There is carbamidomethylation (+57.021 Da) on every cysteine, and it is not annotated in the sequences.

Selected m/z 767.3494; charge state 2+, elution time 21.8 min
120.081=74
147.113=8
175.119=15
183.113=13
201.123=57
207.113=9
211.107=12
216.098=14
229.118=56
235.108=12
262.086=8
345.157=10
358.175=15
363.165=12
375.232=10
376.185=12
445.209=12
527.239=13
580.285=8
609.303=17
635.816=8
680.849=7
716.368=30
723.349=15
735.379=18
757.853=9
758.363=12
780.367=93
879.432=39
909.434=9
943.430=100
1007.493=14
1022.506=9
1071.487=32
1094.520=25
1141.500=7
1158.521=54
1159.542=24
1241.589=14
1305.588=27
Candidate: EVFSQYGNSM(+15.99)SIR
Probability correct: 90%
Modified residues: oxidation on M10; Formula: C65H100N18O23S; Calculated monoisotopic mass: 1532.6929 Da; Precursor neutral mass: 1532.684 Da; Order taken from the database: E1-V2, S9-M10, S11-I12
Annotation:
ion	m/z
F immonium	120.08
y1	175.12
a2	201.12
int FS-CO	207.11
b2-H2O	211.11
int SQ	216.10
b2	229.12
int FS	235.11
int FSQ-H2O	345.16
b3-H2O	358.18
int FSQ	363.17
y3	375.23
b3	376.19
b4-H2O	445.21
y9-H2O++	527.24
y5	609.30
y7-CH4SO	716.37
y6	723.35
y7	780.37
y8-CH4SO	879.43
y8	943.43
y9-CH4SO	1007.49
y9	1071.49
y10-CH4SO	1094.52
y10-NH3	1141.50
y10	1158.52
y11-CH4SO	1241.59
y11	1305.59

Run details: Biological source: Scophthalmus maximus. Experimental condition: material: liver lipid droplets; time: 48 hours post-injection; treatment: PBS injection (control). Proteins were subjected to digestion with trypsin. Fragmentation was carried out by HCD, with Q Exactive HF as the instrument.